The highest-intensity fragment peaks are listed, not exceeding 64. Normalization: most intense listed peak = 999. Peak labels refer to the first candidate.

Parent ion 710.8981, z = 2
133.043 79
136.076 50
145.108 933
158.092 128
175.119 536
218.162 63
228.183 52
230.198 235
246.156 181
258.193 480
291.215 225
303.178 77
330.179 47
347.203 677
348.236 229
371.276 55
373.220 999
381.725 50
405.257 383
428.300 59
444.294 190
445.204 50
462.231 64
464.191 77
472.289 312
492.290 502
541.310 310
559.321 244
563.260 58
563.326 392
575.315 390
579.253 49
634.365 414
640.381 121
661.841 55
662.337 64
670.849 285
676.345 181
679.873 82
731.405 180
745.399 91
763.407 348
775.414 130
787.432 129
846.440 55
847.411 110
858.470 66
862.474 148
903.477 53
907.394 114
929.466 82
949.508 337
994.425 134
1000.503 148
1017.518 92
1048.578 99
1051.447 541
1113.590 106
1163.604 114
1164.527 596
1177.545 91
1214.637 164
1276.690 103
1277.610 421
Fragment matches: 145.11 cleaved tag, 230.20 a1, 258.19 b1, 291.22 y1, 348.24 y2, 373.22 b2, 405.26 y3, 444.29 a3, 472.29 b3, 492.29 y4, 541.31 b4-H2O, 559.32 b4, 563.33 y5, 634.37 y6, 640.38 b5-H2O, 745.40 y7-H2O, 763.41 y7, 787.43 b6, 858.47 b7, 862.47 y8, 949.51 y9, 1048.58 y10, 1163.60 y11
Possible peptides:
1) (itraq4)-IDVSVEAASGGK(itraq4) (99%)
Mods: an iTRAQ 4-plex tag on the N-terminus and an iTRAQ 4-plex tag on K12
Calculated monoisotopic mass: 1419.7813 Da
Mass error: +0.2 ppm
Share of listed intensity explained: 53%
Cleavages seen: 11 of 11
Species: Mus musculus
Observed mass: 1419.782 Da
Stretches of unproven order: none

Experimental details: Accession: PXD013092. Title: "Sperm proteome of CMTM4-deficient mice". Sample organism: Mus musculus. The sample: material: sperm; itraq mix: Cmtm4 knockout and wild type. The digesting enzyme was trypsin. Recorded on Q Exactive.